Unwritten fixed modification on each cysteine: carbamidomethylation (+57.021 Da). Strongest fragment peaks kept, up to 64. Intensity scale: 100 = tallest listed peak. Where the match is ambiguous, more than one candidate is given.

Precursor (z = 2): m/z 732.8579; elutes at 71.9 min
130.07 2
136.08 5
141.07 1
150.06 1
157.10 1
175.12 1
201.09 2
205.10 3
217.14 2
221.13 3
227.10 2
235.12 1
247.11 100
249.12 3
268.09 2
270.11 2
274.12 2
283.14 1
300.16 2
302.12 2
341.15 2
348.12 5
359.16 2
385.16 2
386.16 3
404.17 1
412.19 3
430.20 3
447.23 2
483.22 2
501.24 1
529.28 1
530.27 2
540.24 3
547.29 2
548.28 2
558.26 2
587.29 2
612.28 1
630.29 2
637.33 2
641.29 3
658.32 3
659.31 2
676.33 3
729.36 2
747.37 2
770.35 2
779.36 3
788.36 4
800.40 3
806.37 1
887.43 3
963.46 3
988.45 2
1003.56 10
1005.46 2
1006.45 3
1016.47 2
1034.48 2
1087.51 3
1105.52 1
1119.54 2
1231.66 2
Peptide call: GTEAAGATFVEAIPM (0.99)
Precursor mass error: +3.1 ppm | Share of listed intensity explained: 62% | Backbone bonds with an ion: 9 of 14 | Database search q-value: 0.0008 | Organism: Zalophus californianus
Matched peaks: 141.07 is b2-18; 150.06 is y1; 201.09 is internal EA; 221.13 is internal TF-28; 247.11 is y2; 249.12 is internal TF; 270.11 is b3-18; 300.16 is internal VEA; 341.15 is b4-18; 359.16 is b4; 412.19 is b5-18; 430.20 is b5; 447.23 is internal FVEA; 540.24 is b7-18; 558.26 is b7; 641.29 is b8-18; 659.31 is b8; 788.36 is b9-18; 806.37 is b9; 887.43 is b10-18; 1016.47 is b11-18; 1034.48 is b11; 1087.51 is b12-18; 1105.52 is b12

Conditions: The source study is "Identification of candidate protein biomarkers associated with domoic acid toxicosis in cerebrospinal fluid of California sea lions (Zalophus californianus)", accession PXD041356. Taxon: Zalophus californianus. Sample conditions: material: cerebrospinal fluid; setting: stranded animals in rehabilitation, collected post-mortem. The enzyme used for digestion was trypsin. Instrument: Orbitrap Fusion Lumos.